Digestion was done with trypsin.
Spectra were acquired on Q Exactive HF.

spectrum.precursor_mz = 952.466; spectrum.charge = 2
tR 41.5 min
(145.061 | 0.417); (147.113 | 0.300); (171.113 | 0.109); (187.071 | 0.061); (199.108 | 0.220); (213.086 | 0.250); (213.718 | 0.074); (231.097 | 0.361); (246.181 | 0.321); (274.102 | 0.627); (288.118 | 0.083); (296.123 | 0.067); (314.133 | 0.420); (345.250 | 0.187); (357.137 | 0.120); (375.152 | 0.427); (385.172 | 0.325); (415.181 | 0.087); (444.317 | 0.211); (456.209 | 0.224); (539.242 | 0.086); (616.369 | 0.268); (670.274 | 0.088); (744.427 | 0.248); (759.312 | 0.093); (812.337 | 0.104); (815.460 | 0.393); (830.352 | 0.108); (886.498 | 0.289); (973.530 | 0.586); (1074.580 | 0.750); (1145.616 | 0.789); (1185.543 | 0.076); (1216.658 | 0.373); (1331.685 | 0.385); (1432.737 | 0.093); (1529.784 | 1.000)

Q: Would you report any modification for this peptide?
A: None.

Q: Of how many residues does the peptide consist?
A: It has 20 residues.

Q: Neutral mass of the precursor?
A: (m/z − 1.00728) × 2 = 1902.917 Da.

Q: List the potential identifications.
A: SGETPTDAATSAAQGDVVVK - 99%

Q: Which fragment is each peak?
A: 145.061 (b2+) | 147.113 (y1+) | 171.113 (int(TP-CO)) | 187.071 (int(GE)) | 199.108 (int(TP)) | 213.086 (int(ET-H2O)) | 231.097 (int(ET)) | 246.181 (y2+) | 274.102 (b3+) | 288.118 (int(GET)) | 296.123 (int(PTD-H2O)) | 314.133 (int(PTD)) | 345.250 (y3+) | 357.137 (b4-H2O+) | 375.152 (b4+) | 385.172 (int(GETP)) | 415.181 (int(TPTD)) | 444.317 (y4+) | 456.209 (int(PTDAA)) | 616.369 (y6+) | 670.274 (b7-H2O+) | 744.427 (y7+) | 759.312 (b8+) | 812.337 (b9-H2O+) | 815.460 (y8+) | 830.352 (b9+) | 886.498 (y9+) | 973.530 (y10+) | 1074.580 (y11+) | 1145.616 (y12+) | 1216.658 (y13+) | 1331.685 (y14+) | 1432.737 (y15+) | 1529.784 (y16+)

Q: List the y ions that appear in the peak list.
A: y1, y2, y3, y4, y6, y7, y8, y9, y10, y11, y12, y13, y14, y15 and y16.